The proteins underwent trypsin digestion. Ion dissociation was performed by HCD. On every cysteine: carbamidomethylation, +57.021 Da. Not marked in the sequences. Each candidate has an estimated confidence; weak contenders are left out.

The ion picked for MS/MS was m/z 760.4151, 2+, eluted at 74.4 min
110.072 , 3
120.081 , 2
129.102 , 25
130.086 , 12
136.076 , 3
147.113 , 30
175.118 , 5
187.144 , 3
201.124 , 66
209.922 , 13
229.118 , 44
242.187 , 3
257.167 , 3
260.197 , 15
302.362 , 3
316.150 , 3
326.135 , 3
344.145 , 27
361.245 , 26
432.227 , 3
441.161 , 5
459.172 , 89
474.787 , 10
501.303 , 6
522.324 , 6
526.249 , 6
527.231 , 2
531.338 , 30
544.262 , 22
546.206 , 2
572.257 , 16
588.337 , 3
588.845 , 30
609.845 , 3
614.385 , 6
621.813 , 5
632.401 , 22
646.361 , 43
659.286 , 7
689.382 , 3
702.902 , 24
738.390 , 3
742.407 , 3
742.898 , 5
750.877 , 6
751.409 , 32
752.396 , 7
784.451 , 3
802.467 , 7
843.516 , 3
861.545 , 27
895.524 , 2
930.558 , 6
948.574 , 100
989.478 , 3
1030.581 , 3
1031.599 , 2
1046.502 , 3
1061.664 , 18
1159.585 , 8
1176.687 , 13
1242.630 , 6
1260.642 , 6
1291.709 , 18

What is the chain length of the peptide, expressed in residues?
The peptide has 14 residues.

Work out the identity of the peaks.
129.102 = y1-18; 130.086 = y1-17; 147.113 = y1; 201.124 = a2; 229.118 = b2; 242.187 = y2-18; 260.197 = y2; 316.150 = a3; 326.135 = b3-18; 344.145 = b3; 361.245 = y3; 441.161 = b4-18; 459.172 = b4; 474.787 = y9^2; 522.324 = y10-18^2; 531.338 = y10^2; 544.262 = a5; 572.257 = b5; 588.845 = y11^2; 614.385 = y6-18; 621.813 = b12-18^2; 632.401 = y6; 646.361 = y12^2; 659.286 = b6; 702.902 = y13^2; 751.409 = p-18^2; 861.545 = y8; 930.558 = y9-18; 948.574 = y9; 989.478 = b9; 1046.502 = b10; 1061.664 = y10; 1159.585 = b11; 1176.687 = y11; 1242.630 = b12-18; 1260.642 = b12; 1291.709 = y12

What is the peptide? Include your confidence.
  DLDDISTKTGITLK (near certain, 99%)

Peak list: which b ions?
b2, b3, b4, b5, b6, b9, b10, b11 and b12.

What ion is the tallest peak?
The ion y9 accounts for m/z 948.574: the last 9 residues (STKTGITLK), charge 1+.